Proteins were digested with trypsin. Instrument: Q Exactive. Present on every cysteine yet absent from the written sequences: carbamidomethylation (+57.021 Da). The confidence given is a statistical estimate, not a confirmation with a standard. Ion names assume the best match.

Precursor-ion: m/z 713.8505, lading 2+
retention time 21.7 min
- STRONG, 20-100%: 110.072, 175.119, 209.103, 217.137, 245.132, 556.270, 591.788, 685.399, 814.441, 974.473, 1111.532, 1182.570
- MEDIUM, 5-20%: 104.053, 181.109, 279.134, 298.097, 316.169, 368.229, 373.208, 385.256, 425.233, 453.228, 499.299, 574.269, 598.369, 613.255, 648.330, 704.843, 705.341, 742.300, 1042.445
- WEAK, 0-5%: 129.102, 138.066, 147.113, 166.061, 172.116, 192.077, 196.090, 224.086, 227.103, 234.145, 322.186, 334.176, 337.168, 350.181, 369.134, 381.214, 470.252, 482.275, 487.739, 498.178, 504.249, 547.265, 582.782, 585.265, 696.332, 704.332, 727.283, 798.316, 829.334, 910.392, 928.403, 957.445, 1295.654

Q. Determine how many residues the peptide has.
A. 12 amino acid residues.

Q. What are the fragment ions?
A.
m/z 556.270: y(9)++
m/z 974.473: y(8)
m/z 110.072: Imm-H
m/z 591.788: y(10)++
m/z 217.137: a(2)
m/z 814.441: y(7)
m/z 1111.532: y(9)
m/z 209.103: int AH
m/z 245.132: b(2)
m/z 1182.570: y(10)
m/z 685.399: y(6)
m/z 175.119: y(1)
m/z 425.233: a(4)
m/z 453.228: b(4)
m/z 648.330: y(11)++
m/z 385.256: y(3)
m/z 499.299: y(4)
m/z 181.109: int AH-CO
m/z 705.341: parent-NH3++
m/z 1042.445: b(9)
m/z 298.097: int HC
m/z 613.255: b(5)
m/z 704.843: parent-H2O++
m/z 316.169: b(3)
m/z 368.229: y(3)-NH3
m/z 104.053: Imm-M
m/z 598.369: y(5)
m/z 742.300: b(6)
m/z 369.134: int AHC
m/z 910.392: b(8)-H2O
m/z 585.265: a(5)
m/z 928.403: b(8)
m/z 322.186: int LAH
m/z 547.265: y(9)-H2O++
m/z 482.275: y(4)-NH3
m/z 829.334: b(7)
m/z 957.445: y(8)-NH3
m/z 487.739: y(8)++
m/z 582.782: y(10)-H2O++
m/z 498.178: int AHCE
m/z 1295.654: y(11)

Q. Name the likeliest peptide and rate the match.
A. MLAHCESVNPIR - secure, 99%

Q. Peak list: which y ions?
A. y1, y3, y4, y5, y6, y7, y8, y9, y10 and y11.

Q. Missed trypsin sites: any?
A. Missed cleavages: none.

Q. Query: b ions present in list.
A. b2, b3, b4, b5, b6, b7, b8 and b9.

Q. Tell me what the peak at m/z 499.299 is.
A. For m/z 499.299, the assignment is y(4): the last 4 residues (NPIR), charge 1+.